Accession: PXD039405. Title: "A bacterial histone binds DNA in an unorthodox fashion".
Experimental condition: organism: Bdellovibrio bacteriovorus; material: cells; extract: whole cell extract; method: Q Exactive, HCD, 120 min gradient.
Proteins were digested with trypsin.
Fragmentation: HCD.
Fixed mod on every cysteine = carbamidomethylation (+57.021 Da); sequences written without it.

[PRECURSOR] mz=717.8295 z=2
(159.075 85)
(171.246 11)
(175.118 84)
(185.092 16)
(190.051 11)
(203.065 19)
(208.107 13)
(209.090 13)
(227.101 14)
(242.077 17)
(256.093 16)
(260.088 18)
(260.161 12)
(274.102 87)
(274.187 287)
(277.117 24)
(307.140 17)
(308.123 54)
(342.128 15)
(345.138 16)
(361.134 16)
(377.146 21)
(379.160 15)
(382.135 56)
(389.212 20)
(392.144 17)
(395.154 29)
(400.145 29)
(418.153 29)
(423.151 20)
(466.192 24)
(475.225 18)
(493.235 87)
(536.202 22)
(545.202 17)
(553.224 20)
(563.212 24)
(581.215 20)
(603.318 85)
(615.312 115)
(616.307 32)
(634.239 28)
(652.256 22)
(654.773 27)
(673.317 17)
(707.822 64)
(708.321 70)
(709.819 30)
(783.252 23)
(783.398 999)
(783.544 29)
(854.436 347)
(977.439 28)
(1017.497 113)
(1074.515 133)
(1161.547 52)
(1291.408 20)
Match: SADSGYAPAPEDVR, 99%
Monoisotopic mass: 1433.6423 Da; Share of listed intensity explained: 76%; Bonds covered: 10 of 13; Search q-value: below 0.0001; Organism: Bdellovibrio bacteriovorus; Measured neutral mass: 1433.644 Da; Order not shown by the fragments: S1-A2, P8-A9, P10-E11
Interpreted peaks: y1+ (175.12) | y2+ (274.19) | y3+ (389.21) | y5+ (615.31) | y7+ (783.40) | y8+ (854.44) | y9+ (1017.50) | y10+ (1074.52) | y11+ (1161.55) | b2+ (159.08) | b3+ (274.10) | b4+ (361.13) | b5+ (418.15) | b6+ (581.22) | b7+ (652.26) | b3-H2O+ (256.09) | b5-H2O+ (400.15) | b6-H2O+ (563.21) | b7-H2O+ (634.24) | a6+ (553.22) | internal DS (203.07) | internal PE-H2O (209.09) | internal PE (227.10) | internal DSG-H2O (242.08) | internal DSG (260.09) | internal SGY (308.12) | internal PED (342.13) | internal SGYA (379.16) | internal DSGY (423.15)